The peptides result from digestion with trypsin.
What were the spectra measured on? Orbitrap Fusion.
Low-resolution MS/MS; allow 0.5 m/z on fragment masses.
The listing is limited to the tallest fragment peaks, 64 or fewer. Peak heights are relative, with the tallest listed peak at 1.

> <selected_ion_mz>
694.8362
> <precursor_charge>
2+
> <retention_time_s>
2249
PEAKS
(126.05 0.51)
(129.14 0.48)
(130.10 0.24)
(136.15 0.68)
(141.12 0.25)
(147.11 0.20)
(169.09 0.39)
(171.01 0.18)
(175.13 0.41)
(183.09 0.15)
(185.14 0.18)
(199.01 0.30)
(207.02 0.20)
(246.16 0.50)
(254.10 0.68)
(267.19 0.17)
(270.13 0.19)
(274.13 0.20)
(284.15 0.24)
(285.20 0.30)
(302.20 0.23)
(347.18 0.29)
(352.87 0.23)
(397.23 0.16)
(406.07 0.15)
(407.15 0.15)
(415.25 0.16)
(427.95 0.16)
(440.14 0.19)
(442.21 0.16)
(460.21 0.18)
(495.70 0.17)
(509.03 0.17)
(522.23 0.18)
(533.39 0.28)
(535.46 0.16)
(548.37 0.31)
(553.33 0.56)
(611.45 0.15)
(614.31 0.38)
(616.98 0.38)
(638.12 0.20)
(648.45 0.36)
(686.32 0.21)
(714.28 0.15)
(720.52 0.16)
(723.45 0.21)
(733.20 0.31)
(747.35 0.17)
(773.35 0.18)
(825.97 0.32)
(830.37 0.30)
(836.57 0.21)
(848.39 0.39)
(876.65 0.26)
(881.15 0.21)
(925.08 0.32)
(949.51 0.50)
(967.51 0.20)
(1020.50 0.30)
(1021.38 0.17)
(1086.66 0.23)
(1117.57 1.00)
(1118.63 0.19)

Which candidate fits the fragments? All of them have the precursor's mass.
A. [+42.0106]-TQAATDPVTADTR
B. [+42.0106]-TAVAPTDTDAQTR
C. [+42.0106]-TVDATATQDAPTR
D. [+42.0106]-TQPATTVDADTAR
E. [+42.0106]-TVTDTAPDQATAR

Option D: [+42.0106]-TQPATTVDADTAR.

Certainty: near certain, 99%
Assignments:
ion	m/z
y1	175.13
y2	246.16
b2-H2O	254.10
y3	347.18
b4	440.14
y5	533.39
y6	648.45
b7-H2O	723.45
y7	747.35
y8	848.39
y9	949.51
y10	1020.50
y10 M+1	1021.38
y11	1117.57
y11 M+1	1118.63